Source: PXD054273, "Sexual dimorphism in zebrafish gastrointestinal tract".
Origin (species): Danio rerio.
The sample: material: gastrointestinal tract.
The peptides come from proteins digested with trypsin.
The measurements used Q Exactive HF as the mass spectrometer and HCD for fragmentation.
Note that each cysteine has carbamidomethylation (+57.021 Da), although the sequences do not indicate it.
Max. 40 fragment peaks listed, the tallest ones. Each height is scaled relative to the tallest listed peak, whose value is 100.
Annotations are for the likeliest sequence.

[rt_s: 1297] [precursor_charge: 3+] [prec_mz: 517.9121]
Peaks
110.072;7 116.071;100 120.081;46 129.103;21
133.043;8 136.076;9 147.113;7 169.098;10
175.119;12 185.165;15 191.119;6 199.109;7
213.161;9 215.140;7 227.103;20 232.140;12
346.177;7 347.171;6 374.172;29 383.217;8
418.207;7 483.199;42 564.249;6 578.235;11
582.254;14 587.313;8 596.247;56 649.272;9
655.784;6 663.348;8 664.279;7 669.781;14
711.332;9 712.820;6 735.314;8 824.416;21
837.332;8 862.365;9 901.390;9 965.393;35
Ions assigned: y1 at 175.12; y3 at 383.22; y6 2+ at 374.17; y7 at 862.37; imm(H) at 110.07; imm(F) at 120.08; imm(C(cam)) at 133.04
Suggested sequence: KPAVFM(+15.99)DCGFHAR
Confidence: leaning
Alternatives: KP(+15.99)AVFMDCGFHAR - doubtful
Positional isomers that this scan does not fully resolve.
Protein match: Carboxypeptidase B (cpb1, F1QJN9)
Protein's organism: Danio rerio
Measured neutral mass: 1550.714 Da